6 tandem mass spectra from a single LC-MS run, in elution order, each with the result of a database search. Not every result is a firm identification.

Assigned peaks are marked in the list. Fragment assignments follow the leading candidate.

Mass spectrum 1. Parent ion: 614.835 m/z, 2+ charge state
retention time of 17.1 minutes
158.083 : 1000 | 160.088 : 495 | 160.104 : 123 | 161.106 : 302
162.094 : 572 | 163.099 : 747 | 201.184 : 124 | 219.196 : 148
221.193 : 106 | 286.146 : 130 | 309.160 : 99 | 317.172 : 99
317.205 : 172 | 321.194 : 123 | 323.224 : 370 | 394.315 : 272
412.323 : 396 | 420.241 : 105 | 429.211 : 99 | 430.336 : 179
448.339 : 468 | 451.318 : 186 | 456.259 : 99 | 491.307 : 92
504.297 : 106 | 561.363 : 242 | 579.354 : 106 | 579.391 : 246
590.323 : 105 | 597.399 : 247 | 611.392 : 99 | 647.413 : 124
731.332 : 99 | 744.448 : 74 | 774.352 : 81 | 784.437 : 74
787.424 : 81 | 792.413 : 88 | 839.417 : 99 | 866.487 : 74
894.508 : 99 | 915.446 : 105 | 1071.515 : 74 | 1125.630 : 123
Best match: unassigned

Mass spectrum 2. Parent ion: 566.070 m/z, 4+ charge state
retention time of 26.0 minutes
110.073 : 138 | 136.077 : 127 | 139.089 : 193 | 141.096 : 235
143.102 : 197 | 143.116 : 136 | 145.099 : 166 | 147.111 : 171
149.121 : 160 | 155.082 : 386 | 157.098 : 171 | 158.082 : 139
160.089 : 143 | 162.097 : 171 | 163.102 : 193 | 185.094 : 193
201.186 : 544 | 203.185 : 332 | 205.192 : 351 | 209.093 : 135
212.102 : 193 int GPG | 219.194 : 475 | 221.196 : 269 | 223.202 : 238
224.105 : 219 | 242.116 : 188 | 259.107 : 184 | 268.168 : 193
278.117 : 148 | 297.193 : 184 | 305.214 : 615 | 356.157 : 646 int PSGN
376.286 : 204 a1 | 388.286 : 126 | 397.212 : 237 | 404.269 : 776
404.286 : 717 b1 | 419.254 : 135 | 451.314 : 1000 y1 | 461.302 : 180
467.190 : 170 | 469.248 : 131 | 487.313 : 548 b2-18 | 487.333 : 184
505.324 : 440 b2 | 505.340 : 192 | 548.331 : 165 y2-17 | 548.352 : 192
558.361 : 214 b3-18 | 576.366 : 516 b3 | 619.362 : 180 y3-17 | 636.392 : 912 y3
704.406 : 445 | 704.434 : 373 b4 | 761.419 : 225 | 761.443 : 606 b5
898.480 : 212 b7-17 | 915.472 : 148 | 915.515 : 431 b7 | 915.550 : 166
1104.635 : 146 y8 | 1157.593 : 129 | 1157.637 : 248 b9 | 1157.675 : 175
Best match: (+304.21)-VTAQGPGLEPSGNIANK(+304.21), almost certain
Source protein: Calponin-homology (CH) domain-containing protein (FLNA, A0ABI7VSR4) | Taxon: Felis catus | Residues the ladder does not order: P6-G7, L8-E9, P10-I14, A15-N16

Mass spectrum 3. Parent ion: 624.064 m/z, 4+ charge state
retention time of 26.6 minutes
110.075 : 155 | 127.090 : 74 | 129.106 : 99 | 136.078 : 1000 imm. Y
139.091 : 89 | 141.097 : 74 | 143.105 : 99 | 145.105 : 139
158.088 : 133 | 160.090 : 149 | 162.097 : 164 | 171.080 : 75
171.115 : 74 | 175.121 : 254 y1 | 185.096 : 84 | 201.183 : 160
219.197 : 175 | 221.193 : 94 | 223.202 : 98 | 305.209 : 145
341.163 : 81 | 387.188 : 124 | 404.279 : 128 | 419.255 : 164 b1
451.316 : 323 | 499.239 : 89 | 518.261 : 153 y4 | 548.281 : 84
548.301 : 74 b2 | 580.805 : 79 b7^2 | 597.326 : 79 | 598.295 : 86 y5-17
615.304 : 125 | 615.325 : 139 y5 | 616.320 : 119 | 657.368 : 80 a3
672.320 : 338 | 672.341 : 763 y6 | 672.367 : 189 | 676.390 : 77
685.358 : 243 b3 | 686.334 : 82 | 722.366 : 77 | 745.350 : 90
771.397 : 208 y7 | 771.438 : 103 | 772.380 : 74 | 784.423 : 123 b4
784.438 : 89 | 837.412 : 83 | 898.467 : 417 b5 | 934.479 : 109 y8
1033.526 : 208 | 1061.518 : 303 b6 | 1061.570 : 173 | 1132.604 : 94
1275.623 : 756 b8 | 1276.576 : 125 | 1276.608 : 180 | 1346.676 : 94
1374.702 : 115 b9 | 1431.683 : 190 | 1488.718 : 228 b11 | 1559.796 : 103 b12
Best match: (+304.21)-NEHVNYVDVGGAYVGPTQNR, almost certain
Source protein: Amine oxidase (MAOA, A0ABI7VU70) | Taxon: Felis catus | Residues the ladder does not order: T17-N19

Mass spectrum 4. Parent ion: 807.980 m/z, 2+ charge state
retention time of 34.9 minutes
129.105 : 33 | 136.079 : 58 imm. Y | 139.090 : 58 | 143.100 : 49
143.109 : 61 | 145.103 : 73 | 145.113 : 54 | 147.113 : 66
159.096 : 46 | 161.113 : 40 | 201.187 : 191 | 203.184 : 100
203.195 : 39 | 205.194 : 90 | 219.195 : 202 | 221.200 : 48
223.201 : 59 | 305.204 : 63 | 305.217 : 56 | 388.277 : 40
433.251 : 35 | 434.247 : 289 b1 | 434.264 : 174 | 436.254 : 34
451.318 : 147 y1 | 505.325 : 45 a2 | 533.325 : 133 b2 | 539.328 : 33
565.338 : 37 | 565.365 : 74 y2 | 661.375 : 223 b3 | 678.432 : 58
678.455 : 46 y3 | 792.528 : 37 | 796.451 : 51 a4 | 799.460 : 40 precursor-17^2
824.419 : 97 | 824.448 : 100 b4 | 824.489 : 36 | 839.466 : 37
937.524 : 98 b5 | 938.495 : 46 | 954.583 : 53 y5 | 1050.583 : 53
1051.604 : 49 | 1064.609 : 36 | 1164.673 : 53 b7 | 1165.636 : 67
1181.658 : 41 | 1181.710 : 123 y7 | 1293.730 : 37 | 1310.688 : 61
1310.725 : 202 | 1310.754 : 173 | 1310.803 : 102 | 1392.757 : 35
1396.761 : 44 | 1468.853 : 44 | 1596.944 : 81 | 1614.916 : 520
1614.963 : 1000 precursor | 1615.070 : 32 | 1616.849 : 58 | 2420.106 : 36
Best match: (+304.21)-EVQYLLNK(+304.21), almost certain
Source protein: Hypoxia up-regulated protein 1 (HYOU1, A0ABI7ZPE1) | Taxon: Felis catus | Residues the ladder does not order: none

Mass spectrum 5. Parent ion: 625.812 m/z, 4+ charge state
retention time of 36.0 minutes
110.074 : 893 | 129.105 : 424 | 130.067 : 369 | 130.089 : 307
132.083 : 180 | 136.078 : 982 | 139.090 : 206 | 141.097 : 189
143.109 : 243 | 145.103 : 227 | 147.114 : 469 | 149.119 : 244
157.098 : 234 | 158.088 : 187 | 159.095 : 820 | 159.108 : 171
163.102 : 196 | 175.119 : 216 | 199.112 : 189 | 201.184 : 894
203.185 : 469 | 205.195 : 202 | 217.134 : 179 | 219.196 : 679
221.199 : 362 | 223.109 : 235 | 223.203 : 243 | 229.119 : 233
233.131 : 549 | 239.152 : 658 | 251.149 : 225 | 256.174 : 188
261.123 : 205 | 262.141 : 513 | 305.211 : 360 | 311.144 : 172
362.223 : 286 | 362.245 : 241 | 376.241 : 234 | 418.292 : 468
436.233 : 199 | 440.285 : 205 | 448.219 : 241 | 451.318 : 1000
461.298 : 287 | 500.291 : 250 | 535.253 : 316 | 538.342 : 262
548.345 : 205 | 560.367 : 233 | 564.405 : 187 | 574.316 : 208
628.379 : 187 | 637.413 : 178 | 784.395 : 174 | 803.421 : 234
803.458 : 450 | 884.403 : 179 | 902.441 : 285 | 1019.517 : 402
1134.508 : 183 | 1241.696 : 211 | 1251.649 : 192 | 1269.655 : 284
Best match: none found

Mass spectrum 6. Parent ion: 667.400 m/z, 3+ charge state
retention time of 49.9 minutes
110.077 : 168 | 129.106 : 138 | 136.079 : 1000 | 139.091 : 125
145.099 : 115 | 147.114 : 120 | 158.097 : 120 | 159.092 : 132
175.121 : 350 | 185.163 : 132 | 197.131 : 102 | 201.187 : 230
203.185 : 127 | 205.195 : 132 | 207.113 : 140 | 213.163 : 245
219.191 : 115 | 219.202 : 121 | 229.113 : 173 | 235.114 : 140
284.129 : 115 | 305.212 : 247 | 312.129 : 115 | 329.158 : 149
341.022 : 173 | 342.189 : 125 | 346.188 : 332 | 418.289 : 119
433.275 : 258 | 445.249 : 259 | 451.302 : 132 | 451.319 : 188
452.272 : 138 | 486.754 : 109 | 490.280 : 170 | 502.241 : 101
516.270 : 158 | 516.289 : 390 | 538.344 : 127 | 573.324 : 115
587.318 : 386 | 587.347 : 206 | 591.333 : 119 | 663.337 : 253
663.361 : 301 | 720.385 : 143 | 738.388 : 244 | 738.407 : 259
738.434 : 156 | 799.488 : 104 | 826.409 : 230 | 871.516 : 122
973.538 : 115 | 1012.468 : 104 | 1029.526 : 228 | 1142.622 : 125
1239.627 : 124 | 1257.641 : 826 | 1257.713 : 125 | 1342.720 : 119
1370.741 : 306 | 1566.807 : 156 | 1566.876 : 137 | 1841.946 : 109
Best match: no confident match

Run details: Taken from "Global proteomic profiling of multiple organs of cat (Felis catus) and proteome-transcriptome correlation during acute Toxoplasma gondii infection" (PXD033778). The sample originates from Felis catus. Experimental condition: time: 7 days post-infection. The sample was digested using trypsin. Instrument | TripleTOF 5600.